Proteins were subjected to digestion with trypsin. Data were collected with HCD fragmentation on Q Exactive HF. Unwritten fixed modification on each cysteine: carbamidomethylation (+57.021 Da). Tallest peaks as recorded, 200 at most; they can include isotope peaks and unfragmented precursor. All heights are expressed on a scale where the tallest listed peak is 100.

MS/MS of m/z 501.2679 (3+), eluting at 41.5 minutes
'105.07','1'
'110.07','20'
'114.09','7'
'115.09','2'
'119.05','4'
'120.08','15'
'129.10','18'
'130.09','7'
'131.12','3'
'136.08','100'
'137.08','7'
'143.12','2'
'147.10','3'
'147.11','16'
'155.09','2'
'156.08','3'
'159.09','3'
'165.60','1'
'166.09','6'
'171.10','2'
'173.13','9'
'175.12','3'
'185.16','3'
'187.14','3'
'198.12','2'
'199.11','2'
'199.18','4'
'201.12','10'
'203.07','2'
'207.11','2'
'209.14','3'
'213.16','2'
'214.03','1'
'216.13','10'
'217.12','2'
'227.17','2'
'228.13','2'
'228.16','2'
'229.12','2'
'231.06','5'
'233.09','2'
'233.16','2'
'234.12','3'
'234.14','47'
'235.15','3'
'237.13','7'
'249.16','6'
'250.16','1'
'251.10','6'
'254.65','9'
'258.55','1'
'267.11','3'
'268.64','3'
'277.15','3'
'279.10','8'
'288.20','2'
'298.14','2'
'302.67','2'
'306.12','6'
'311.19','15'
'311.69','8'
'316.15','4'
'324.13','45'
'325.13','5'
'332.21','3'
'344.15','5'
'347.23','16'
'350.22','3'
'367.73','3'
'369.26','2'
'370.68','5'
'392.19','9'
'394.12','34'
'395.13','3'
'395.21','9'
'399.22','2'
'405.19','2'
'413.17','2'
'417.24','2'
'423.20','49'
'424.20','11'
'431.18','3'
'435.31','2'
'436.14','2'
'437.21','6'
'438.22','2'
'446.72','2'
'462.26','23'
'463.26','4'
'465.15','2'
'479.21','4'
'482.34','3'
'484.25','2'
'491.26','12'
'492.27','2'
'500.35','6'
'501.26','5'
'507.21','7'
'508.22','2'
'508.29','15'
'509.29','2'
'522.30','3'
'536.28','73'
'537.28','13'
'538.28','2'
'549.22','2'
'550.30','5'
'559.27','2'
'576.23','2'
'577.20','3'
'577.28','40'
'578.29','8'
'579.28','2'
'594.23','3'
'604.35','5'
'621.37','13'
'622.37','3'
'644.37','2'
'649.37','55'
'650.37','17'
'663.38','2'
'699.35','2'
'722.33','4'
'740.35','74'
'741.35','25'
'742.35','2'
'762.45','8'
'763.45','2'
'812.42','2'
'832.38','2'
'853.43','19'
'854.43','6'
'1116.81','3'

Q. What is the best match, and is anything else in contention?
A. GEHVLIIYDDLSK
P(correct): 99%

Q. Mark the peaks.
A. 110.07 is Imm-H | 129.10 is y1-H2O | 130.09 is y1-NH3 | 136.08 is Imm-Y | 137.08 is Imm-Y isotope | 147.11 is y1 | 173.13 is int. LS-CO | 185.16 is int. VL-CO | 199.18 is int. LI-CO | 201.12 is int. LS | 203.07 is int. DD-CO | 209.14 is int. HV-CO | 213.16 is int. VL | 216.13 is y2-H2O | 217.12 is y2-NH3 | 227.17 is int. LI | 229.12 is int. DL | 231.06 is int. DD | 234.14 is y2 | 235.15 is y2 isotope | 237.13 is int. HV | 249.16 is int. IY-CO | 250.16 is int. IY-CO isotope | 251.10 is int. YD-CO | 267.11 is int. EH | 268.64 is b5++ | 277.15 is int. IY | 279.10 is int. YD | 298.14 is int. DLS-H2O | 306.12 is b3-H2O | 316.15 is int. DLS | 324.13 is b3 | 325.13 is b3 isotope | 344.15 is int. DDL | 347.23 is y3 | 350.22 is int. HVL | 370.68 is y6++ | 394.12 is int. YDD | 395.13 is int. YDD isotope | 395.21 is a4 | 405.19 is b4-H2O | 423.20 is b4 | 424.20 is b4 isotope | 431.18 is int. DDLS | 462.26 is y4 | 463.26 is y4 isotope | 507.21 is int. IYDD | 508.22 is int. IYDD isotope | 508.29 is a5 | 509.29 is a5 isotope | 536.28 is b5 | 537.28 is b5 isotope | 538.28 is b5 2nd isotope | 559.27 is y5-H2O | 577.28 is y5 | 578.29 is y5 isotope | 621.37 is a6 | 622.37 is a6 isotope | 649.37 is b6 | 650.37 is b6 isotope | 722.33 is y6-H2O | 740.35 is y6 | 741.35 is y6 isotope | 742.35 is y6 2nd isotope | 762.45 is b7 | 763.45 is b7 isotope | 853.43 is y7 | 854.43 is y7 isotope

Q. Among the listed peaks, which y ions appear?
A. y1, y2, y3, y4, y5, y6 and y7.

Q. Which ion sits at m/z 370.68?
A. m/z 370.68 is due to y6++, that is, the last 6 residues (YDDLSK), charge 2+.